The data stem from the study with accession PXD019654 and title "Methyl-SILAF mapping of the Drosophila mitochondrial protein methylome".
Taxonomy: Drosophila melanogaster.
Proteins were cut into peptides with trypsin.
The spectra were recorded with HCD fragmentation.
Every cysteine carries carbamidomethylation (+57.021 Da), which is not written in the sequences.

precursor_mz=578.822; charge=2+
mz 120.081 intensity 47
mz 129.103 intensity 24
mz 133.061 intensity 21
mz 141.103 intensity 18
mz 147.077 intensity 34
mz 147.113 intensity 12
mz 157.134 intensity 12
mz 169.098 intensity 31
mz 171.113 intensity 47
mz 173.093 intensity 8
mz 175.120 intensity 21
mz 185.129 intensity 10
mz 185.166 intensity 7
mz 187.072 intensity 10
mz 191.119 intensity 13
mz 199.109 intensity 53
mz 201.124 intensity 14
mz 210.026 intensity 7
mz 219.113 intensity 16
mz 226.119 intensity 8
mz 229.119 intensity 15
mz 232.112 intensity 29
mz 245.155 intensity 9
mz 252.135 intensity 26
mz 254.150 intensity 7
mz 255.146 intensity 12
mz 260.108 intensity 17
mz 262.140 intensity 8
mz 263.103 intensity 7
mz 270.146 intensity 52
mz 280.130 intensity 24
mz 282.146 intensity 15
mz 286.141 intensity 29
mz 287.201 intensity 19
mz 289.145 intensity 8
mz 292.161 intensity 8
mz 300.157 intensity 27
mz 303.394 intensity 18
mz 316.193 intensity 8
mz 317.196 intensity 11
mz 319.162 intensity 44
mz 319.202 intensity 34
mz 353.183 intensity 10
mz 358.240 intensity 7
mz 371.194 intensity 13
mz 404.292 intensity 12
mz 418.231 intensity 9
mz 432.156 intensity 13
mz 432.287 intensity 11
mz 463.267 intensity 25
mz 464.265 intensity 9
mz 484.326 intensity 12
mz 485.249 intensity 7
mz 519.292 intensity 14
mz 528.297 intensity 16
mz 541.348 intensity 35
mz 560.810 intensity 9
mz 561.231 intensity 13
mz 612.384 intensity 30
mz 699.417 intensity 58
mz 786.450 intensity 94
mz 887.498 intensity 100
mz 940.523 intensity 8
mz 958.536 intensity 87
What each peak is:
141.103,PA-CO internal
169.098,PA internal
171.113,a2
173.093,AT internal
175.120,y1
199.109,b2
226.119,AGP internal
252.135,b3-H2O
254.150,GPV internal
270.146,b3
353.183,b4-H2O
371.194,b4
484.326,y4
519.292,y11-H2O²⁺
528.297,y11²⁺
541.348,y5
612.384,y6
699.417,y7
786.450,y8
887.498,y9
940.523,y10-H2O
958.536,y10
ID: TPATSSAGPVLR
Posterior probability: 0.99
Next best: none
PTMs: none | Formula: C49H85N15O17 | Monoisotopic mass: 1155.6248 Da | Matched intensity: 52% | Backbone bonds with an ion: 9 of 11 | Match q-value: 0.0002 | Protein match: Cyclope, isoform A (cype, Q9VMS1) | Position in protein: 4-15 | Taxon: Drosophila melanogaster